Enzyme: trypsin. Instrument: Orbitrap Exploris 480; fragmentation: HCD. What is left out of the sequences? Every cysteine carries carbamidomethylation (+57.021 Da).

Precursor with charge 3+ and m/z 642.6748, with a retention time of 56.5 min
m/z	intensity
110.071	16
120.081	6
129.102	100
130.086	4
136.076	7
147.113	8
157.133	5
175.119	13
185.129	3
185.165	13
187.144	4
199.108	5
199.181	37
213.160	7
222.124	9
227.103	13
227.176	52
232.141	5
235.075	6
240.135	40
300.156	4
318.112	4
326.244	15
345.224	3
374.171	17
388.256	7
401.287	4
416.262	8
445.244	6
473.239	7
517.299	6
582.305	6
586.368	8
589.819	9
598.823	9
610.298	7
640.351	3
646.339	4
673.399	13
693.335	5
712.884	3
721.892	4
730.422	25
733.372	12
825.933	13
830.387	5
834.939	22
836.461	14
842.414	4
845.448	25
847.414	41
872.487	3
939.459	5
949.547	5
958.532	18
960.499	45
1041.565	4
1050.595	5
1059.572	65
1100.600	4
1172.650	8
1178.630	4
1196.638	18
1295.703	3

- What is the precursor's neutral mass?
  The value is 1925.003 Da, the product of (m/z − 1.00728) and 3.

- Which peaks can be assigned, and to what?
  y1 +R (175.119), y2 +G (232.141), y3 +I (345.224), y4 +A (416.262), y6 +GL (586.368), y7 +S (673.399), y8 +G (730.422), y9 +N(+0.98) (845.448), y10 +L (958.532), y11 +T (1059.572), y12 +H (1196.638), y12 2+ (598.823), y13 +V (1295.703), y14 2+ +F (721.892), y16 2+ +PE (834.939), y11-H2O (1041.565), y12-H2O (1178.630), y12-H2O 2+ (589.819), y14-H2O 2+ (712.884), y16-H2O 2+ (825.933), b2-H2O (240.135), PEF internal (374.171), PEFV internal (473.239), PEFVH internal (610.298), immonium H (110.071), immonium F (120.081)

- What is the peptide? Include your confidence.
  EKPEFVHTLN(+0.98)GSGLAIGR (confident, 99%)

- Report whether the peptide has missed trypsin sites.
  Zero missed sites.

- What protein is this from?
  Serine--tRNA ligase (serS, A0A857DFW0), residues 372 to 389.

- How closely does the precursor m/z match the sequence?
  The deviation from the calculated m/z of 642.6742 is +1.0 ppm.

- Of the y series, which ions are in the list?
  y1, y2, y3, y4, y6, y7, y8, y9, y10, y11, y12, y13, y14 and y16.